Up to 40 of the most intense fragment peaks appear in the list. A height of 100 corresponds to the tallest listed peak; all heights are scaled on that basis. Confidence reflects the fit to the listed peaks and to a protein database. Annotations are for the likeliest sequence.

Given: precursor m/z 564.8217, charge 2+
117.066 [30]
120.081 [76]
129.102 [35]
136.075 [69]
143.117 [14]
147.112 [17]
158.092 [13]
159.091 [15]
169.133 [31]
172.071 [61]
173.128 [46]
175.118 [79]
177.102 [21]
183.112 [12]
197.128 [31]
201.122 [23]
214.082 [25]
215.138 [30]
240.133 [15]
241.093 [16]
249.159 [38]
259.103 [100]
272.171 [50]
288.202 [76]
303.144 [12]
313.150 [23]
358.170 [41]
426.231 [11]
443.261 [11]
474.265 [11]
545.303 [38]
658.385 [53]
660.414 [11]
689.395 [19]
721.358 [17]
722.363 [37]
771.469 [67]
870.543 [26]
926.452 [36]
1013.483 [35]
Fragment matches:
  175.12 y1
  474.27 y4
  545.30 y5
  658.39 y6
  771.47 y7
  870.54 y8
  259.10 b2
  358.17 b3
  158.09 y1-NH3
  241.09 b2-H2O
  117.07 a1
Plausible peptides:
#1 [Carbamidomethyl]-SNVLLAIADR: 70%
Precursor neutral mass: 1127.629 Da

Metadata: Digestion was done with trypsin. How were the spectra acquired? On Q Exactive HF, using HCD.